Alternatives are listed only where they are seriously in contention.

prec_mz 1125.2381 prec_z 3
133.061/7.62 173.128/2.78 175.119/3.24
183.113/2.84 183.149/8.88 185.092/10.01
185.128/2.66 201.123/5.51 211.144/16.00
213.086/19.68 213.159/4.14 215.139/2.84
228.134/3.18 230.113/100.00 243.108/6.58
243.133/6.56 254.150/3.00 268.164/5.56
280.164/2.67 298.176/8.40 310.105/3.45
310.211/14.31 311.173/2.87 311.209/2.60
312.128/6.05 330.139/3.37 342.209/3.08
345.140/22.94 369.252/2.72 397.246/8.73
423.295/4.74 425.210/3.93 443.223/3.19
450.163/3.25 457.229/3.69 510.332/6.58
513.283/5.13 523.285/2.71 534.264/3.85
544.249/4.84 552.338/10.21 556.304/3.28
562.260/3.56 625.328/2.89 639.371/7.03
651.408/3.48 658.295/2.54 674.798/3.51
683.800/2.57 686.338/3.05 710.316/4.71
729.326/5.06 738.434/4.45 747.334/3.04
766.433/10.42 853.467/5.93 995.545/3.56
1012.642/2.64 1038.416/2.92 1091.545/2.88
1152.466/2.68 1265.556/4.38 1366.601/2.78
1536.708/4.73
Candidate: GGLGGGYGGASGM[Oxidation]GGITAVTVNQSLLSPLVLEVDPN
Est. probability: 90%
PTMs: oxidation on M13
Error: +1.6 ppm
Intensity explained: 76%
Bonds covered: 12 of 35
Protein: Keratin, type II cytoskeletal 8 (KRT8, P05787)
Residues: 48-83
Organism: Homo sapiens
Measured neutral mass: 3372.692 Da
Stretches of unproven order: G1-L3, G4-Y7, G8-A10, S11-G15, A18-V19, T20-S27, P28-V30, L31-V33
Explained peaks:
133.061/7.62 [y(1)] 173.128/2.78 [internal-VT-CO] 175.119/3.24 [none]
183.113/2.84 [internal-VT-H2O] 183.149/8.88 [internal-PL-CO] 185.092/10.01 [internal-SP]
185.128/2.66 [none] 201.123/5.51 [internal-VT] 211.144/16.00 [internal-PL]
213.086/19.68 [y(2)-NH3] 213.159/4.14 [internal-LV] 215.139/2.84 [internal-IT]
228.134/3.18 [b(3)] 230.113/100.00 [y(2)] 243.108/6.58 [internal-NQ]
243.133/6.56 [internal-LE] 254.150/3.00 [none] 268.164/5.56 [none]
280.164/2.67 [internal-LSP-H2O] 298.176/8.40 [internal-LSP] 310.105/3.45 [none]
310.211/14.31 [internal-PLV] 311.173/2.87 [none] 311.209/2.60 [none]
312.128/6.05 [internal-NQS-H2O] 330.139/3.37 [internal-NQS] 342.209/3.08 [none]
345.140/22.94 [y(3)] 369.252/2.72 [none] 397.246/8.73 [internal-SPLV]
423.295/4.74 [internal-PLVL] 425.210/3.93 [none] 443.223/3.19 [internal-TVNQ]
450.163/3.25 [none] 457.229/3.69 [internal-LEVD] 510.332/6.58 [none]
513.283/5.13 [none] 523.285/2.71 [none] 534.264/3.85 [a(7)]
544.249/4.84 [b(7)-H2O] 552.338/10.21 [internal-PLVLE] 556.304/3.28 [none]
562.260/3.56 [b(7)] 625.328/2.89 [none] 639.371/7.03 [none]
651.408/3.48 [internal-PLVLEV] 658.295/2.54 [b(9)-H2O] 674.798/3.51 [none]
683.800/2.57 [none] 686.338/3.05 [y(6)] 710.316/4.71 [none]
729.326/5.06 [b(10)-H2O] 738.434/4.45 [none] 747.334/3.04 [b(10)]
766.433/10.42 [none] 853.467/5.93 [none] 995.545/3.56 [y(9)]
1012.642/2.64 [none] 1038.416/2.92 [none] 1091.545/2.88 [none]
1152.466/2.68 [b(15)] 1265.556/4.38 [b(16)] 1366.601/2.78 [b(17)]
1536.708/4.73 [b(19)]

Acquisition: Biological source: Homo sapiens. Experimental condition: material: breast tumour tissue (FFPE) spiked with super-SILAC mix. The fragments were produced by HCD.